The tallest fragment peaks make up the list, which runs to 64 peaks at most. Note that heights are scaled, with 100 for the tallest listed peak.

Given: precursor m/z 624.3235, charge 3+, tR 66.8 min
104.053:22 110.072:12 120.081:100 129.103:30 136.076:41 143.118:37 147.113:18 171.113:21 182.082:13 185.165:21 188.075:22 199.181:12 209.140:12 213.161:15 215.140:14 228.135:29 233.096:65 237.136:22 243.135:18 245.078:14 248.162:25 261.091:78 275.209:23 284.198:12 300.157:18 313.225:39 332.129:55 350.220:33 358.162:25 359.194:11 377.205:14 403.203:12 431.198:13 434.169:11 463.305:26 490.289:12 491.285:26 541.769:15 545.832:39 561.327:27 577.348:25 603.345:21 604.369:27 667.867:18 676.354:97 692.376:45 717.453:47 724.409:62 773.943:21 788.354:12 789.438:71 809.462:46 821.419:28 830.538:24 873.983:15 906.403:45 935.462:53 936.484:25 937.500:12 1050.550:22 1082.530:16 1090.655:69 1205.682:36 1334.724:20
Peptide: HVILNDENFLDALETK (99%)
Molecular formula: C83H131N21O28
Theoretical neutral mass: 1869.9472 Da
Error: +0.8 ppm
Intensity explained: 38%
Backbone bonds with an ion: 14 of 15
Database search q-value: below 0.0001
Observed mass: 1869.949 Da
Stretches of unproven order: H1-V2
Labelled peaks:
147.113 y1 +K
248.162 y2 +T
377.205 y3 +E
490.289 y4 +L
561.327 y5 +A
676.354 y6 +D
789.438 y7 +L
1050.550 y9 +NF
237.136 b2 +HV
350.220 b3 +I
463.305 b4 +L
577.348 b5 +N
692.376 b6 +D
821.419 b7 +E
935.462 b8 +N
1082.530 b9 +F
541.769 b9²⁺
129.103 y1-H2O
359.194 y3-H2O
209.140 a2
300.157 int LDA
110.072 imm. H
120.081 imm. F

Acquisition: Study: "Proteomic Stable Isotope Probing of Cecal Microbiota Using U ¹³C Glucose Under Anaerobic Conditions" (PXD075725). The sample: organism: mouse cecal microbiota; treatment: 100% U-13C glucose labelling; medium: deoxygenated M9 medium with 0.3 g/L sodium thioglycolate; setting: anaerobic incubation. Proteins were cut into peptides with trypsin. Recorded with HCD fragmentation (instrument: Orbitrap Fusion Lumos).